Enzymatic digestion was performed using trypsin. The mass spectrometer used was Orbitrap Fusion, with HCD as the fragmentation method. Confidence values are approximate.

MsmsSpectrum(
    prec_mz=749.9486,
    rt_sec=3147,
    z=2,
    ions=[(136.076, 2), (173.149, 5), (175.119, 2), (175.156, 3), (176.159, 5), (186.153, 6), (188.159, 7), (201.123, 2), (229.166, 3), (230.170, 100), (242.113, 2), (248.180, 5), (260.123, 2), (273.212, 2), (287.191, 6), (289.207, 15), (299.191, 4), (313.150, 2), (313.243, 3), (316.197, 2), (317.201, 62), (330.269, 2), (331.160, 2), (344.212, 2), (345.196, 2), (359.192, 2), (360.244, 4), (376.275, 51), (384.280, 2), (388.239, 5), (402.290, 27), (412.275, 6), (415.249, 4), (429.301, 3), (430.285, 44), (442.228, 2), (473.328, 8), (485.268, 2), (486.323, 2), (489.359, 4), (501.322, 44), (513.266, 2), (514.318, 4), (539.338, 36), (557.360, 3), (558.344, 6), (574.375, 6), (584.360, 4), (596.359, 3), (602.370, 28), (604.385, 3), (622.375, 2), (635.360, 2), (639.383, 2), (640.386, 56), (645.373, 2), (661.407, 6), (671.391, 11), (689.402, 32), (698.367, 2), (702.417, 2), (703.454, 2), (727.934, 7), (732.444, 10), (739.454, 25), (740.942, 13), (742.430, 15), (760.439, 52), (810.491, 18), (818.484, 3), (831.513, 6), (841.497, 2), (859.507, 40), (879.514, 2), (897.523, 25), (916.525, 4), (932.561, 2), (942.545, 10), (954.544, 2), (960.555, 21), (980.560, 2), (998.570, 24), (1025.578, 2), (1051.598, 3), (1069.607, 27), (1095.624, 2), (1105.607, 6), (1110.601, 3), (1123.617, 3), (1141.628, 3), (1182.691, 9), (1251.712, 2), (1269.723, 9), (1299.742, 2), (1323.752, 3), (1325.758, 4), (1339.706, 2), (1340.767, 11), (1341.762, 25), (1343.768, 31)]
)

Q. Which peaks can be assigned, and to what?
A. 136.08: imm(Y), 201.12: int. VT, 230.17: intact tag, 242.11: int. ATS-18, 260.12: int. ATS, 289.21: a1, 317.20: b1, 331.16: int. ATSA, 359.19: int. TSAV, 376.28: y1, 402.29: a2, 412.28: b2-18, 430.29: b2, 473.33: a3, 501.32: b3, 539.34: y2, 574.38: a4, 584.36: b4-18, 602.37: b4, 622.38: y3-18, 640.39: y3, 661.41: a5, 671.39: b5-18, 689.40: b5, 732.44: a6, 739.45: y4, 740.94: prec-18^2+, 742.43: b6-18, 760.44: b6, 810.49: y5, 831.51: a7, 841.50: b7-18, 859.51: b7, 879.51: y6-18, 897.52: y6, 932.56: a8, 942.55: b8-18, 960.56: b8, 980.56: y7-18, 998.57: y7, 1051.60: y8-18, 1069.61: y8, 1095.62: a9, 1105.61: b9-18, 1123.62: b9, 1182.69: y9

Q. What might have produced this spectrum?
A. [TMT6plex]-SIATSAVTYK[TMT6plex]
Assignment confidence: confident, 99%

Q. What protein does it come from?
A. Uncharacterized protein, isoform F (CG10977, M9PBR6), residues 317 to 326; number of other genes with the same peptide: 4.

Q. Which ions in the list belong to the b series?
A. b1, b2, b3, b4, b5, b6, b7, b8 and b9.

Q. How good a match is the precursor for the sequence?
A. The error is +1.2 ppm relative to the theoretical m/z of 749.9477.